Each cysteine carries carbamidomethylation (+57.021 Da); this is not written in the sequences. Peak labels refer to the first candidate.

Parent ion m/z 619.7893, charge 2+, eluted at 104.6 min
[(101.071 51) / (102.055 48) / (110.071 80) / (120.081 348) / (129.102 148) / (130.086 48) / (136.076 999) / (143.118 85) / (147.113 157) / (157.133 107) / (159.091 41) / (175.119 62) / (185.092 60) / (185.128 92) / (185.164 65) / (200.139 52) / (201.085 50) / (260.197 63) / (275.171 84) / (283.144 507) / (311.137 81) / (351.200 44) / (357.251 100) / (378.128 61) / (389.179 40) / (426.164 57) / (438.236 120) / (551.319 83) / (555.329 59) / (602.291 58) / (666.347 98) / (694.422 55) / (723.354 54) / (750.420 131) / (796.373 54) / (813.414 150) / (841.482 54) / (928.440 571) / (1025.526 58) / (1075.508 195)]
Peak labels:
- y1, 147.113
- y3, 275.171
- y4, 438.236
- y5, 551.319
- y6, 666.347
- y7, 813.414
- y8, 928.440
- y9, 1075.508
- b2, 311.137
- b3, 426.164
- y1-H2O, 129.102
- y1-NH3, 130.086
- y2-H2O, 200.139
- a2, 283.144
- internal DFD, 378.128
- immonium F, 120.081
- immonium Y, 136.076
Best hit: YFDFDIYGAK, 0.99
Formula: C61H79N11O17; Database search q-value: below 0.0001; Precursor neutral mass: 1237.564 Da

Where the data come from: The digest was prepared with trypsin. Spectra were acquired by HCD fragmentation; the instrument was Orbitrap Exploris 480.